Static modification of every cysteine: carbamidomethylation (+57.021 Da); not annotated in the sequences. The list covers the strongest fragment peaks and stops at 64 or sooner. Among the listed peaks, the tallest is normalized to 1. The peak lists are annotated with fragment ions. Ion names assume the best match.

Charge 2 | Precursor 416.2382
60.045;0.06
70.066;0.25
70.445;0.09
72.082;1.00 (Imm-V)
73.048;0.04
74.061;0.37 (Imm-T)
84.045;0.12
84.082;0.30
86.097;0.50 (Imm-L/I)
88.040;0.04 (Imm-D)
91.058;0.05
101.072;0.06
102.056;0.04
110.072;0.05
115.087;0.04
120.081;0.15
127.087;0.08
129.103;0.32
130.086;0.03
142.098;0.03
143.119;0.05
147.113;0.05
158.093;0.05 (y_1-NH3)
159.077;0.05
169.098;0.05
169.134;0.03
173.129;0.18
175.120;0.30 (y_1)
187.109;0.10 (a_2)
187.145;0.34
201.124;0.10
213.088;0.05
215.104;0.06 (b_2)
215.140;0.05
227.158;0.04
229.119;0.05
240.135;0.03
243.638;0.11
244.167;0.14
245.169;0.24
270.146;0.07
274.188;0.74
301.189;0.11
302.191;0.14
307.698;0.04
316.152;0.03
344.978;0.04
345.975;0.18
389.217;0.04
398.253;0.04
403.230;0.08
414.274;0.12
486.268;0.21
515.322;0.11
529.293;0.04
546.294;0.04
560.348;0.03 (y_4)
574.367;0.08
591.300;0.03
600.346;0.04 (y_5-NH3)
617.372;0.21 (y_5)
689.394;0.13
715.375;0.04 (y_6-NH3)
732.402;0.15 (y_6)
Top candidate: VDGTK(carb)IR [moderate, 70%]

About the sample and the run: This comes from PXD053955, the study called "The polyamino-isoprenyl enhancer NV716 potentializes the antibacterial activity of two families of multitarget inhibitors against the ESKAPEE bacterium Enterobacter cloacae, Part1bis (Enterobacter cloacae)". Sample source (organism): Enterobacter cloacae. Proteins were proteolysed with trypsin. The instrument was Q Exactive Plus. Fragments with a clear isotope pattern were recalculated as singly charged ions.